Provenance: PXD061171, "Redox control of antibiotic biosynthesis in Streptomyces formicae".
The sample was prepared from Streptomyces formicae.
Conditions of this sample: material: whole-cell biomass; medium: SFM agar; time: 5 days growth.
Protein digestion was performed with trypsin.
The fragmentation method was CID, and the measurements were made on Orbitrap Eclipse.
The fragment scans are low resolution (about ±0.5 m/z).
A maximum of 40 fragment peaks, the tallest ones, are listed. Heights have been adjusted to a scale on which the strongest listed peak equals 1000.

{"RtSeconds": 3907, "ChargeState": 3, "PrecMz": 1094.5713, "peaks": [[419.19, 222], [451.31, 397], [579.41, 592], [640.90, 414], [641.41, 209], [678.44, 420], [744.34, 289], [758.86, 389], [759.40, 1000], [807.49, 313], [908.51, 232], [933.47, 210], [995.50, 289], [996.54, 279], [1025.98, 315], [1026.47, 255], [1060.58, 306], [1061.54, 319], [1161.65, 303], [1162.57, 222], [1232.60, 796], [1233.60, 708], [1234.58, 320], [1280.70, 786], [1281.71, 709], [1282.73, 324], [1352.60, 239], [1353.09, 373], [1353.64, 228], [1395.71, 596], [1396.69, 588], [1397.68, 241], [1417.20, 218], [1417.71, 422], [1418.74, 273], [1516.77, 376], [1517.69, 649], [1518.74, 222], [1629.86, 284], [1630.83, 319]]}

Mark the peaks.
451.31: y1 | 579.41: y2 | 678.44: y3 | 807.49: y4 | 908.51: y5 | 995.50: y6 | 1280.70: y9 | 640.90: y9²⁺ | 1395.71: y10 | 933.47: y14²⁺ | 1025.98: y16²⁺ | 1061.54: y17²⁺ | 419.19: b1 | 744.34: b4 | 1060.58: b7 | 1161.65: b8 | 1232.60: b9 | 1417.71: b11 | 1516.77: b12 | 759.40: b12²⁺ | 1629.86: b13 | 1352.60: b23²⁺ | 1162.57: b8 iso1 | 1233.60: b9 iso1 | 1281.71: y9 iso1 | 1396.69: y10 iso1 | 1418.74: b11 iso1 | 1630.83: b13 iso1

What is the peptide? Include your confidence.
(tmtpro)-NPVESTQTAGQVLEQDPTSSTEVQK(tmtpro) [almost certain, 99%]

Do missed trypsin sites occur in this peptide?
Zero missed sites.

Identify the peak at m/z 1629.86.
m/z 1629.86 is assigned as b13, that is, the first 13 residues (NPVESTQTAGQVL), charge 1+.

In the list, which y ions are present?
y1, y2, y3, y4, y5, y6, y9, y10, y14, y16 and y17.

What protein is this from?
non-specific serine/threonine protein kinase (KY5_4098c, A0A291QC80), residues 472 to 496.